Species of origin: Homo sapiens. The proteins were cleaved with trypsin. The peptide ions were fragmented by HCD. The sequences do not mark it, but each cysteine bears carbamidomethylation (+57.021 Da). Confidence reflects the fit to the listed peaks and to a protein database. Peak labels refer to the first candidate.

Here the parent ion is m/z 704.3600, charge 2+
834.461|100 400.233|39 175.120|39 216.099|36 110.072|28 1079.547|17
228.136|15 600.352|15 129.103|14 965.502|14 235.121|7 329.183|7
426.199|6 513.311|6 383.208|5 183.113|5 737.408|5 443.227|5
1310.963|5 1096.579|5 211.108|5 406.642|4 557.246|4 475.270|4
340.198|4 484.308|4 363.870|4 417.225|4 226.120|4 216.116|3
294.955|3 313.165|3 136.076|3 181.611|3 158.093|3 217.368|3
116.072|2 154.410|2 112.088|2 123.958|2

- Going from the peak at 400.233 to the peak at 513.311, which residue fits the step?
  Gap 113.078: leucine or isoleucine (L/I), residue mass 113.084.

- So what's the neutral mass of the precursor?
  It is 1406.705 Da, since (m/z − 1.00728) × 2 gives that value.

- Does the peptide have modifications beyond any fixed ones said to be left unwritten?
  No, none.

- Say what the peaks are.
  y1 at 175.120 | y3 at 400.233 | y4 at 513.311 | y5 at 600.352 | y6 at 737.408 | y7 at 834.461 | y8 at 965.502 | y9 at 1079.547 | b2 at 216.099 | b3 at 329.183 | b4 at 443.227 | y1-17 at 158.093 | y3-17 at 383.208 | b4-17 at 426.199 | b5-17 at 557.246 | internal-PQ at 226.120 | internal-NL at 228.136 | internal-PH at 235.121 | immonium H at 110.072 | immonium R-17 at 112.088

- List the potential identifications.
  {"TNLNMPHSLPQR": "good"}

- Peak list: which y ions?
  y1, y3, y4, y5, y6, y7, y8 and y9.

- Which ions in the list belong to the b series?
  b2, b3 and b4.

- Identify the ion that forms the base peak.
  m/z 834.461 corresponds to y7, i.e. the last 7 residues (PHSLPQR), charge 1+.